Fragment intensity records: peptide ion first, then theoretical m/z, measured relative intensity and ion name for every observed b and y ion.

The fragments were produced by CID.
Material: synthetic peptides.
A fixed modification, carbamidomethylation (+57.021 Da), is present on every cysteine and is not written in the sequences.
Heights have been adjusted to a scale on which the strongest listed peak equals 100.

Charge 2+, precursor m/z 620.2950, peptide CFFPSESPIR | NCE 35
175.119 1 y1
288.203 1 y2
301.169 1 y5²⁺
308.106 23 b2
344.685 1 y6²⁺
385.256 3 y3
393.211 4 y7²⁺
455.175 56 b3
466.745 14 y8²⁺
472.288 8 y4
540.280 1 y9²⁺
552.228 1 b4
601.330 2 y5
639.260 1 b5
688.362 4 y6
768.302 4 b6
785.415 100 y7
855.334 2 b7
932.484 38 y8
952.387 1 b8
1065.471 1 b9
1079.552 1 y9

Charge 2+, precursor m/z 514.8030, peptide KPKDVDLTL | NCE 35
226.155 10 b2
233.150 28 y2
235.142 1 b4²⁺
342.190 1 b6²⁺
346.234 3 y3
354.250 2 b3
398.732 6 b7²⁺
402.229 1 y7²⁺
449.256 100 b8²⁺
450.755 5 y8²⁺
461.261 1 y4
469.277 6 b4
560.329 2 y5
568.345 8 b5
675.356 1 y6
683.372 15 b6
796.456 52 b7
803.451 8 y7
897.504 15 b8
900.504 14 y8

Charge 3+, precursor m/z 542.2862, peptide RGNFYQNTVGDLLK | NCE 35
187.144 1 y3²⁺
214.130 1 b2
238.124 1 b4²⁺
260.197 7 y2
319.656 23 b5²⁺
322.703 3 y6²⁺
328.173 7 b3
373.226 13 y7²⁺
373.281 13 y3
383.685 32 b6²⁺
430.248 16 y8²⁺
440.707 19 b7²⁺
475.241 33 b4
488.308 7 y4
491.230 100 b8²⁺
494.277 15 y9²⁺
545.329 9 y5
569.275 4 b10²⁺
575.809 5 y10²⁺
638.305 17 b5
644.398 64 y6
649.343 3 y11²⁺
683.331 17 b12²⁺
706.364 10 y12²⁺
739.873 36 b13²⁺
745.445 17 y7
766.363 14 b6
859.488 18 y8
880.406 4 b7
981.454 4 b8
987.547 4 y9

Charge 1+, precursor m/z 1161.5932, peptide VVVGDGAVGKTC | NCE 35
355.234 1 b4
408.191 8 y3
465.213 32 y4
470.261 4 b5
527.282 1 b6
564.281 15 y5
598.320 25 b7
635.318 5 y6
692.340 82 y7
697.388 22 b8
754.409 15 b9
807.367 8 y8
864.388 46 y9
882.504 21 b10
963.456 40 y10
983.552 100 b11
1062.525 4 y11

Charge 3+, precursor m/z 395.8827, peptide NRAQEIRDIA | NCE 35
136.079 1 b2²⁺
203.139 1 y2
235.627 7 b4²⁺
271.151 6 b2
294.179 5 y5²⁺
300.148 13 b5²⁺
318.166 9 y3
342.188 9 b3
356.690 54 b6²⁺
358.701 5 y6²⁺
422.730 2 y7²⁺
434.741 5 b7²⁺
458.248 7 y8²⁺
470.247 4 b4
474.267 14 y4
492.254 11 b8²⁺
536.299 1 y9²⁺
548.797 100 b9²⁺
587.351 10 y5
599.290 6 b5
716.394 7 y6

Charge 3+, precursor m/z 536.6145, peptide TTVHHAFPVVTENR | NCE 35
175.119 1 y1
203.103 2 b2
260.130 1 y4²⁺
288.648 1 b5²⁺
289.162 7 y2
302.171 1 b3
309.664 5 y5²⁺
324.167 3 b6²⁺
359.198 1 y6²⁺
397.701 37 b7²⁺
407.725 100 y7²⁺
418.204 9 y3
439.230 1 b4
446.227 22 b8²⁺
495.761 41 b9²⁺
519.252 36 y4
545.296 9 b10²⁺
576.289 2 b5
585.307 3 y10²⁺
595.819 4 b11²⁺
618.321 57 y5
647.326 7 b6
653.836 4 y11²⁺
660.341 4 b12²⁺
703.370 12 y12²⁺
717.362 11 b13²⁺
717.389 11 y6
753.894 1 y13²⁺
794.394 69 b7
814.442 29 y7
891.447 1 b8
961.510 1 y8
990.516 4 b9
1032.547 1 y9
1089.584 1 b10
1169.606 1 y10

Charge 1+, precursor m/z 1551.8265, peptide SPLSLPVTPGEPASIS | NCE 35
474.256 5 y5
498.292 2 b5
595.345 1 b6
603.298 1 y6
660.320 1 y7
694.413 4 b7
757.373 73 y8
795.461 8 b8
858.420 48 y9
892.514 1 b9
949.535 18 b10
957.489 1 y10
1054.542 100 y11
1078.578 32 b11
1167.626 12 y12
1175.631 1 b12
1246.668 8 b13
1254.658 5 y13
1333.700 6 b14
1367.742 2 y14
1446.784 43 b15
1464.794 1 y15

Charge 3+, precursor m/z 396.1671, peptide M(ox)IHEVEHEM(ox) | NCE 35
166.053 49 y1
199.596 4 b3²⁺
216.581 2 y3²⁺
261.127 7 b2
264.118 10 b4²⁺
281.102 3 y4²⁺
295.096 21 y2
313.652 17 b5²⁺
330.637 9 y5²⁺
378.173 31 b6²⁺
395.158 1 y6²⁺
398.186 1 b3
432.155 25 y3
446.703 32 b7²⁺
463.687 93 y7²⁺
511.224 81 b8²⁺
520.229 100 y8²⁺
527.228 10 b4
561.197 66 y4
626.297 3 b5
660.266 13 y5
755.339 3 b6
789.308 4 y6
892.398 1 b7

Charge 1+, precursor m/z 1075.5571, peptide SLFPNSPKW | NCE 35
333.192 3 y2
348.192 1 b3
430.245 21 y3
445.245 1 b4
517.277 7 y4
559.287 1 b5
631.320 4 y5
646.320 11 b6
728.373 100 y6
743.372 1 b7
871.467 29 b8
875.441 50 y7
988.525 2 y8

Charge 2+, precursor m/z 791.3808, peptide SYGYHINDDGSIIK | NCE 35
251.103 7 b2
260.197 6 y2
308.124 6 b3
373.281 7 y3
374.198 1 y7²⁺
418.190 1 b7²⁺
431.219 1 y8²⁺
460.313 5 y4
471.187 6 b4
475.704 1 b8²⁺
517.334 56 y5
556.291 40 y10²⁺
605.244 2 b11²⁺
608.246 41 b5
632.361 41 y6
637.822 11 y11²⁺
661.786 6 b12²⁺
666.333 73 y12²⁺
718.328 5 b13²⁺
721.330 51 b6
747.388 24 y7
747.865 24 y13²⁺
835.373 5 b7
861.431 100 y8
950.400 38 b8
974.515 90 y9
1065.427 53 b9
1111.574 69 y10
1122.449 7 b10
1209.481 15 b11
1274.638 4 y11
1322.565 30 b12
1331.659 8 y12
1435.649 27 b13

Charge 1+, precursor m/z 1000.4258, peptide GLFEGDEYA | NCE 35
318.181 1 b3
447.224 3 b4
504.245 1 b5
554.209 2 y5
619.272 10 b6
683.252 15 y6
748.315 26 b7
830.320 19 y7
911.378 100 b8

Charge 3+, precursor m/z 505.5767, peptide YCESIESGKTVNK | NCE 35
147.113 1 y1
231.140 1 y4²⁺
261.156 1 y2
295.187 1 y5²⁺
324.101 18 b2
360.224 1 y3
367.214 9 y7²⁺
431.735 4 y8²⁺
453.144 4 b3
461.272 3 y4
488.277 7 y9²⁺
527.729 1 b9²⁺
531.793 18 y10²⁺
540.176 1 b4
578.253 2 b10²⁺
589.367 1 y5
596.314 100 y11²⁺
646.388 3 y6
653.260 1 b5
676.330 44 y12²⁺
684.809 1 b12²⁺
733.420 4 y7
782.303 1 b6
862.463 2 y8
869.335 1 b7
926.356 1 b8
975.547 1 y9
1054.451 1 b9
1062.579 1 y10
1254.567 1 b11

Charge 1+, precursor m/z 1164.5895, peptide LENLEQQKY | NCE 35
357.177 19 b3
438.235 6 y3
470.261 19 b4
566.293 23 y4
599.304 35 b5
695.336 27 y5
727.362 60 b6
808.420 21 y6
855.421 100 b7
922.463 98 y7
983.516 48 b8
1051.505 6 y8

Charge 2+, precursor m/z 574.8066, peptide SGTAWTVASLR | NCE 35
175.119 4 y1
246.108 8 b3
273.174 2 y5²⁺
288.203 11 y2
317.146 18 b4
375.235 52 y3
416.737 2 y7²⁺
446.272 58 y4
452.256 1 y8²⁺
503.225 53 b5
531.291 1 y10²⁺
545.341 36 y5
604.273 13 b6
646.388 100 y6
703.341 17 b7
774.378 24 b8
832.468 92 y7
861.410 7 b9
903.505 22 y8
974.494 3 b10
1004.552 1 y9